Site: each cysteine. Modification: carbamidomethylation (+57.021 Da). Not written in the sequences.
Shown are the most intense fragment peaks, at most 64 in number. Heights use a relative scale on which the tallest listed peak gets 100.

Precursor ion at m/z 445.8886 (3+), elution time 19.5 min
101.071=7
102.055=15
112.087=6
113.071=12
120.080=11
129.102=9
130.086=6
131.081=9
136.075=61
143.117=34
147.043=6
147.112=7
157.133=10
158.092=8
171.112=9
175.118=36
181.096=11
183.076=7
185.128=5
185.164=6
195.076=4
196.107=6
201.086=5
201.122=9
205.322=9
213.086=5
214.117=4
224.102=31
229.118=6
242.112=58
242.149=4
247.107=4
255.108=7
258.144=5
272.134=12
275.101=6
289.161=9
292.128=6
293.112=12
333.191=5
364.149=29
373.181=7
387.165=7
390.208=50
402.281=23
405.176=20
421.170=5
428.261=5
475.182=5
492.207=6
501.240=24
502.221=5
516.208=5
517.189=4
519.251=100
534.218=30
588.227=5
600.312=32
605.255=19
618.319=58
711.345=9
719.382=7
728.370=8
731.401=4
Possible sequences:
1. (ac)-AQYEALVETNR (85%)
Molecular formula: C57H90N16O21
Precursor mass error: -2.0 ppm
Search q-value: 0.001
Measured neutral mass: 1334.644 Da
Stretches of unproven order: A1-Q2
Assigned peaks:
mz,ion
101.07,Q immonium
102.06,E immonium
112.09,R-NH3 immonium
136.08,Y immonium
157.13,int AL-CO
158.09,y1-NH3
175.12,y1
183.08,int EA-H2O
185.13,int AL
201.09,int EA
201.12,int VE-CO
214.12,a2
224.10,b2-H2O
229.12,int VE
242.11,b2
272.13,y2-NH3
275.10,int YE-H2O
289.16,y2
292.13,int QY
293.11,int YE
364.15,int YEA
373.18,y3-NH3
387.17,b3-H2O
390.21,y3
405.18,b3
421.17,int QYE
492.21,int QYEA
501.24,y4-H2O
502.22,y4-NH3
516.21,b4-H2O
517.19,b4-NH3
519.25,y4
534.22,b4
588.23,b5-NH3
600.31,y5-H2O
605.26,b5
618.32,y5
731.40,y6

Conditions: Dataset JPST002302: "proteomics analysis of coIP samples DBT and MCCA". Origin (species): Mus musculus. The sample: genotype: wild type; treatment: anti-MCCA antibody pull-down. Protease used: trypsin. The peptide ions were fragmented by HCD; the mass spectrometer was Q Exactive.